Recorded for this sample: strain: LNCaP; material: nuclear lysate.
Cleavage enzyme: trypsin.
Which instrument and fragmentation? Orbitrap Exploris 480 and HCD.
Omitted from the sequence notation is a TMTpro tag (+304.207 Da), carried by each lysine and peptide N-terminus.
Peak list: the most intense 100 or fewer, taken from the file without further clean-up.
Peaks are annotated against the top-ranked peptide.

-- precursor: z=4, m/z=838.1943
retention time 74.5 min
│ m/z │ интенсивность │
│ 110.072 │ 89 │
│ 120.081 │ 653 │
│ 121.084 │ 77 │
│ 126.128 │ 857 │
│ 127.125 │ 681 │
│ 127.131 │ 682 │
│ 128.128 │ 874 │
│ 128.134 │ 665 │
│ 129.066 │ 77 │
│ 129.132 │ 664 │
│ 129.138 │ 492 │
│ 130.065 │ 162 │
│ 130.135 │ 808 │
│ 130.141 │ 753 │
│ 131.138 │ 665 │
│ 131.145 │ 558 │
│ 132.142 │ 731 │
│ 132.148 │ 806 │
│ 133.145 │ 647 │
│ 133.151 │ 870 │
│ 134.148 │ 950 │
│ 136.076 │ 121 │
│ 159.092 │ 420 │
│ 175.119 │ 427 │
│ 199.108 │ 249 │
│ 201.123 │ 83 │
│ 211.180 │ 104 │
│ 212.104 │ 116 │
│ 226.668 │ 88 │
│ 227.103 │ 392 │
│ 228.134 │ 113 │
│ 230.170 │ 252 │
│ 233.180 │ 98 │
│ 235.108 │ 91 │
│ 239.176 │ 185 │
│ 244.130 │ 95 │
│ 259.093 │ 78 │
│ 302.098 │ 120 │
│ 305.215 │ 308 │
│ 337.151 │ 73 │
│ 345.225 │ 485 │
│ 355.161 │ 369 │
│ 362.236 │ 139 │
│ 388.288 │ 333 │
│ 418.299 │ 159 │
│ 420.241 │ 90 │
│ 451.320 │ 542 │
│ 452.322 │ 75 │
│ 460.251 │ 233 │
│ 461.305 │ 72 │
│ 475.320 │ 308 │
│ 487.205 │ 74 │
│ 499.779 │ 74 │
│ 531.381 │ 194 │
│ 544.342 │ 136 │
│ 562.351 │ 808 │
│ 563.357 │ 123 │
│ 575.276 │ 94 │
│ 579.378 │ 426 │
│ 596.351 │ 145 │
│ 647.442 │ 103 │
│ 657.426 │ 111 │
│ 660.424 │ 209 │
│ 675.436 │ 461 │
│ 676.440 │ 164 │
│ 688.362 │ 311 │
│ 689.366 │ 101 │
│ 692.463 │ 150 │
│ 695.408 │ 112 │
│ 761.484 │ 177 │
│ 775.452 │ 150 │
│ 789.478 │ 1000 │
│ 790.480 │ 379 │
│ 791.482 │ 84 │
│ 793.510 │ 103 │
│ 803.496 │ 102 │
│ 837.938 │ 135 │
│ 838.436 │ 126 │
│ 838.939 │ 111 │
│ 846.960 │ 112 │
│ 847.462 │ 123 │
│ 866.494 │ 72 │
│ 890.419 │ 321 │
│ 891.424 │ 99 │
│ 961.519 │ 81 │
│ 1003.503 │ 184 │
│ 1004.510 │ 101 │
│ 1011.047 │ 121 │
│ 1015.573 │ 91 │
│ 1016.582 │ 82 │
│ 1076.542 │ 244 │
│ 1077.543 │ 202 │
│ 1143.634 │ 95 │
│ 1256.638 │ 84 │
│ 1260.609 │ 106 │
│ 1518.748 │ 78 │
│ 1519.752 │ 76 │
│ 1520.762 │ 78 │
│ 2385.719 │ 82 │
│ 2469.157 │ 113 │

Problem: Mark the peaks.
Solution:
y1+	175.119
y3+	345.225
y4+	460.251
y5+	575.276
y6+	688.362
y8+	890.419
y9+	1003.503
y11+	1260.609
y12++	846.960
y15++	1011.047
b1+	362.236
b2+	475.320
b3+	562.351
b4+	675.436
b5+	789.478
b7+	1015.573
b8+	1143.634
b3-H2O+	544.342
b4-H2O+	657.426
a4+	647.442
a5+	761.484
internal-DDA	302.098
internal-PEQ-H2O	337.151
internal-PEQ	355.161
internal-QLKE	803.496
W immonium	159.092
tag ion	305.215
reporter ion	126.128
reporter ion	127.125
reporter ion	127.131
reporter ion	128.128
reporter ion	128.134
reporter ion	129.132
reporter ion	129.138
reporter ion	130.135
reporter ion	130.141
reporter ion	131.138
reporter ion	131.145
reporter ion	132.142
reporter ion	132.148
reporter ion	133.145
reporter ion	133.151
reporter ion	134.148
b3+ isotope	563.357
b4+ isotope	676.440
y6+ isotope	689.366
b5+ isotope	790.480
b5+ 2nd isotope	791.482
y12++ isotope	847.462
y8+ isotope	891.424
y9+ isotope	1004.510
b7+ isotope	1016.582

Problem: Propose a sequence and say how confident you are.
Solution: GISLNPEQWSQLKEQISDIDDAVR
Match confidence: 0.90
Close rivals: none found